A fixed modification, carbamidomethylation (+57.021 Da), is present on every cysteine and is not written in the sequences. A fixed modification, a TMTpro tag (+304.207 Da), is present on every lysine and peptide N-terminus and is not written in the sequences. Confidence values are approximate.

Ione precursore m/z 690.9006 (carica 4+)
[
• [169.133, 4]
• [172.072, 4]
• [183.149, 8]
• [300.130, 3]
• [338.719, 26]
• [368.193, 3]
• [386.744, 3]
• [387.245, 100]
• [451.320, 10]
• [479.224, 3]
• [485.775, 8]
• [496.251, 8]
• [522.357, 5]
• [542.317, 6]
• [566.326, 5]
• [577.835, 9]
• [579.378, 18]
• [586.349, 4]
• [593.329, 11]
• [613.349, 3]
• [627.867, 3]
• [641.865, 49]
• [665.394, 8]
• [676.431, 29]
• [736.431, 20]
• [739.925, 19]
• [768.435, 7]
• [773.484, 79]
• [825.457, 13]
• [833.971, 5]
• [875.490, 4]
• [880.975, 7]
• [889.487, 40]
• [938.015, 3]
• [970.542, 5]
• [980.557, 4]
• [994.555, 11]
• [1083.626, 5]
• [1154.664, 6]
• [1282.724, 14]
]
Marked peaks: {"y5++": 387.25, "y5+": 773.48, "b9++": 641.87, "b14++": 889.49, "y4+": 676.43, "y4++": 338.72, "b4+": 736.43, "b11++": 739.93, "y3+": 579.38, "b9+": 1282.72, "b13++": 825.46, "b16++": 994.56, "y1+": 451.32, "b8++": 577.84, "b6++": 485.78, "PVGNQ internal": 496.25, "b3+": 665.39, "b12++": 768.44, "b14-NH3++": 880.98, "b7++": 542.32, "b8+": 1154.66, "y2+": 522.36, "b2+": 566.33, "b6+": 970.54, "b7+": 1083.63, "GN internal": 172.07, "b15++": 938.02, "GNQ internal": 300.13, "PVGN internal": 368.19}
Rank 1: NFVAPHLAQPVGNQPLPPGAK - 99%
Formula: C115[13C]14H204N30[15N]4O32
Monoisotopic mass: 2759.5732 Da
Precursor mass error: +0.0 ppm
Share of listed intensity explained: 91%
Cleavages seen: 17 of 20
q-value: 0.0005
Taxon: Mus musculus
Precursor neutral mass: 2759.573 Da
Order taken from the database: N1-F2, P5-H6, P10-V11

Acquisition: Sample species: Mus musculus. The sample: extract: streptavidin-enriched biotinylated proteins; fraction: fraction 10. Peptides were generated by digestion with trypsin. Fragmentation was done with HCD.